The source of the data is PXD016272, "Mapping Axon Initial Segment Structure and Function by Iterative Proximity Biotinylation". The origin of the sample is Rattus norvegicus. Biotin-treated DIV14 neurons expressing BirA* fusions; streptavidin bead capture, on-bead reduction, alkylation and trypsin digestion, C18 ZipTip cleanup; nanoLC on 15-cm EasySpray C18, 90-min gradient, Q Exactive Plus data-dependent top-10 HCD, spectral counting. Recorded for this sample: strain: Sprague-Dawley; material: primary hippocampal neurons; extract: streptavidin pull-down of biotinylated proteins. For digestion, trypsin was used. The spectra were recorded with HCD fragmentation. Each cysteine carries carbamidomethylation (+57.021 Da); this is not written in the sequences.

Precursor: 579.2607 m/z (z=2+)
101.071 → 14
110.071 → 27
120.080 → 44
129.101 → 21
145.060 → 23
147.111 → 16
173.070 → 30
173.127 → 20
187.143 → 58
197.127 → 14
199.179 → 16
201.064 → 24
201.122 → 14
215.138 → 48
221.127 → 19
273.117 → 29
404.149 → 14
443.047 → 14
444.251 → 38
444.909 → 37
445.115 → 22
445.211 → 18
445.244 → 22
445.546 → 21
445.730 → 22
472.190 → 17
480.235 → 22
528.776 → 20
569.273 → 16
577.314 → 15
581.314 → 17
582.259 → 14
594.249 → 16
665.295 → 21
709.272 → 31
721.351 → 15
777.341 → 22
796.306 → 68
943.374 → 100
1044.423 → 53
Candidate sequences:
#1 ITFSDSECAK (0.99)
Modifications: only the fixed ones | Molecular formula: C48H76N12O19S | Calculated mass: 1156.5070 Da | Backbone bonds with an ion: 6 of 9 | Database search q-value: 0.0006 | From protein: RNA-binding protein 39 (Rbm39, Q5BJP4) | Taxon: Rattus norvegicus | Neutral mass: 1156.507 Da | Specificity: one end was not made by the enzyme
Labelled peaks:
  147.111 y1
  594.249 y5
  709.272 y6
  796.306 y7
  943.374 y8
  472.190 y8++
  1044.423 y9
  215.138 b2
  129.101 y1-H2O
  201.122 y2-NH3
  197.127 b2-H2O
  187.143 a2
  120.080 imm F